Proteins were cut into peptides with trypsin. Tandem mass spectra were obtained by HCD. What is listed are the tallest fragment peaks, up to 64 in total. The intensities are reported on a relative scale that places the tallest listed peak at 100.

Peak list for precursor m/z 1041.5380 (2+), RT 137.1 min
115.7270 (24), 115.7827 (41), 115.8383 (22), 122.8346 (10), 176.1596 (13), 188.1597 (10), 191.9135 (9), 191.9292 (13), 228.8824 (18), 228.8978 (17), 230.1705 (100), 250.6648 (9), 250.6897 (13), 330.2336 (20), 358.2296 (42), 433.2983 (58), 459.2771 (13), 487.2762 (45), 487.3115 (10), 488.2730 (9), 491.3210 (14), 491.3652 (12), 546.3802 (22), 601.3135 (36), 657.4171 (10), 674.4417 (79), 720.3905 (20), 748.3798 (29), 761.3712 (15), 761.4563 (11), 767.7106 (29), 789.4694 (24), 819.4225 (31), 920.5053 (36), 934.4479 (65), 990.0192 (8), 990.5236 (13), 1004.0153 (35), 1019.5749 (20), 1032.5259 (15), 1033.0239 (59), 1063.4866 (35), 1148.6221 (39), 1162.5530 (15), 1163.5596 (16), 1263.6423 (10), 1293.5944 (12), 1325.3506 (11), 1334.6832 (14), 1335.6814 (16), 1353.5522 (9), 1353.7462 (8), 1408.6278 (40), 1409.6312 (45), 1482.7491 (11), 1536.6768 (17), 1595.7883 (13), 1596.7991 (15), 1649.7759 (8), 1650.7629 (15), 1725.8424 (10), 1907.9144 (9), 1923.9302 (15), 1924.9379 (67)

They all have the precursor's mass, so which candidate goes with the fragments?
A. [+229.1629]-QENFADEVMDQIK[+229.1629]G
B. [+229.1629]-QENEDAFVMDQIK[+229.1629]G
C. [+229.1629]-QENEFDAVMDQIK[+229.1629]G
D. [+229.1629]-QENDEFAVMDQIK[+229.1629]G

A. Matching b and y ions: 23 for A, 17 for B, 17 for C and 17 for D.

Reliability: almost certain
Assigned peaks: 230.17 whole tag; 330.23 a1; 358.23 b1; 433.30 y2; 459.28 a2; 487.28 b2; 546.38 y3; 601.31 b3; 657.42 y4-NH3; 674.44 y4; 720.39 a4; 748.38 b4; 789.47 y5; 819.42 b5; 920.51 y6; 934.45 b6; 1004.02 b13(2+); 1019.57 y7; 1032.53 p-H2O(2+); 1033.02 p-NH3(2+); 1063.49 b7; 1148.62 y8; 1162.55 b8; 1163.56 b8 iso1; 1263.64 y9; 1293.59 b9; 1334.68 y10; 1335.68 y10 iso1; 1408.63 b10; 1409.63 b10 iso1; 1536.68 b11; 1595.79 y12; 1596.80 y12 iso1; 1649.78 b12